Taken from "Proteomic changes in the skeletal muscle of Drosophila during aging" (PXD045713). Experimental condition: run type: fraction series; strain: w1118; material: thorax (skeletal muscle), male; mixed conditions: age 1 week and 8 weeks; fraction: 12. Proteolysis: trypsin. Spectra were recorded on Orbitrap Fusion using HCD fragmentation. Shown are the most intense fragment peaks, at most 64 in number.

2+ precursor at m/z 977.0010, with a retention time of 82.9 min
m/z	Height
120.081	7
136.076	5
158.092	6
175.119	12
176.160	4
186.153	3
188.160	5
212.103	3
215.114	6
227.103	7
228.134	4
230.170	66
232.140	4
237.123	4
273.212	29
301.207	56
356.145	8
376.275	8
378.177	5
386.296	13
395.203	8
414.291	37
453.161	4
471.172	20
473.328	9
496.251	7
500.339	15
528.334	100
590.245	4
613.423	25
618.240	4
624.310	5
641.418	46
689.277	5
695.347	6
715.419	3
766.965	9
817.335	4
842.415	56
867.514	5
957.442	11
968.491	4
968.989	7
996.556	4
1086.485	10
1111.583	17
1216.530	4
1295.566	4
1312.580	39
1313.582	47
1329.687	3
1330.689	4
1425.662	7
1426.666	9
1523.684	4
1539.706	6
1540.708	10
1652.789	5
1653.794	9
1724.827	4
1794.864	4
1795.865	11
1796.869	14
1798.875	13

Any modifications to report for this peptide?
Yes, this peptide has a TMT 6/10/11-plex tag on the N-terminus.

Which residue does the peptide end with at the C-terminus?
R, arginine.

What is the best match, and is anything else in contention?
(tmt)-ALNLPEEDFAQTYGR (secure, 99%)

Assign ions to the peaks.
[(120.081, "Imm-F"), (136.076, "Imm-Y"), (158.092, "y1-NH3"), (175.119, "y1"), (215.114, "y2-NH3"), (227.103, "PE internal"), (228.134, "LN internal"), (230.170, "intact tag"), (232.140, "y2"), (273.212, "a1"), (301.207, "b1"), (356.145, "PEE internal"), (378.177, "y3-NH3"), (386.296, "a2"), (395.203, "y3"), (414.291, "b2"), (471.172, "PEED internal"), (496.251, "y4"), (500.339, "a3"), (528.334, "b3"), (613.423, "a4"), (618.240, "PEEDF internal"), (624.310, "y5"), (641.418, "b4"), (689.277, "PEEDFA internal"), (695.347, "y6"), (842.415, "y7"), (867.514, "b6"), (957.442, "y8"), (968.491, "precursor-NH3++"), (968.989, "precursor-NH3++ 13C"), (996.556, "b7"), (1086.485, "y9"), (1111.583, "b8"), (1312.580, "y11"), (1313.582, "y11 13C"), (1329.687, "b10"), (1330.689, "b10 13C"), (1425.662, "y12"), (1426.666, "y12 13C"), (1539.706, "y13"), (1540.708, "y13 13C"), (1652.789, "y14"), (1653.794, "y14 13C")]

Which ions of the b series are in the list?
b1, b2, b3, b4, b6, b7, b8 and b10.

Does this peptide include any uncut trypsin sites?
None.

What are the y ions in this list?
y1, y2, y3, y4, y5, y6, y7, y8, y9, y11, y12, y13 and y14.

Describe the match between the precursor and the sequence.
Calculation gives m/z 976.9994, hence an error of +1.6 ppm.